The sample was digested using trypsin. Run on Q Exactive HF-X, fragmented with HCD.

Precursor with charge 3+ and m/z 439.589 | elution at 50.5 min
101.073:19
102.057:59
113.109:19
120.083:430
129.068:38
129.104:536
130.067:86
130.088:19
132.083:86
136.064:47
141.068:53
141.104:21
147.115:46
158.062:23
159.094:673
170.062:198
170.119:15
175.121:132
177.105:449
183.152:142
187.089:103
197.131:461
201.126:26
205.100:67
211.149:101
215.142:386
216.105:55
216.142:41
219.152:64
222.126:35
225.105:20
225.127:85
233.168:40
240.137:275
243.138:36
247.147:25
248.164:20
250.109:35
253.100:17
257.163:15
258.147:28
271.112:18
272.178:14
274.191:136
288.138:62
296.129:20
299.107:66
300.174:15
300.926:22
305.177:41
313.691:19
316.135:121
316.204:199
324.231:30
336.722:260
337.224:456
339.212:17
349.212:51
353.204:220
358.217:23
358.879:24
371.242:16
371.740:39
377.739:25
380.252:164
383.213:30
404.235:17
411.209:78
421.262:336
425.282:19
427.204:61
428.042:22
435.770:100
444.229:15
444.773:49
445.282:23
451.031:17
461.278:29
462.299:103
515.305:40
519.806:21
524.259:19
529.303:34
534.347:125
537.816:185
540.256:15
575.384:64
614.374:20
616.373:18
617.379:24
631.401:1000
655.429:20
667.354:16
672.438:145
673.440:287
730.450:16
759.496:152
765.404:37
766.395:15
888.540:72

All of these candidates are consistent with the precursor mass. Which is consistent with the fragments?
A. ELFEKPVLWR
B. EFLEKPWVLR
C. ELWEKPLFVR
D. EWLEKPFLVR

Chosen: C (ELWEKPLFVR).

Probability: 99%
Peak labels: 102.057 a1, 120.083 immonium F, 159.094 immonium W, 175.121 y1, 183.152 internal-PL-CO, 211.149 internal-PL, 215.142 a2, 219.152 internal-FV-CO, 225.127 b2-H2O, 240.137 internal-EK-H2O, 243.138 b2, 247.147 internal-FV, 257.163 y2-NH3, 258.147 internal-EK, 272.178 internal-LW-CO, 274.191 y2, 288.138 internal-WE-CO, 300.174 internal-LW, 316.135 internal-WE, 316.204 y5++, 358.217 internal-PLF, 358.879 y8+++, 371.740 y6-NH3++, 380.252 y6++, 404.235 y3-NH3, 411.209 b3-H2O, 421.262 y3, 435.770 y7-H2O++, 444.229 internal-WEK, 444.773 y7++, 529.303 y8-NH3++, 534.347 y4, 537.816 y8++, 540.256 b4-H2O, 614.374 y5-NH3, 631.401 y5, 759.496 y6, 765.404 b6-H2O, 888.540 y7
Probably mixed in: GFPLLTTK (2+), giving 147.115 y1, 205.100 b2, 248.164 y2, 349.212 y3, 462.299 y4, 575.384 y5, 672.438 y6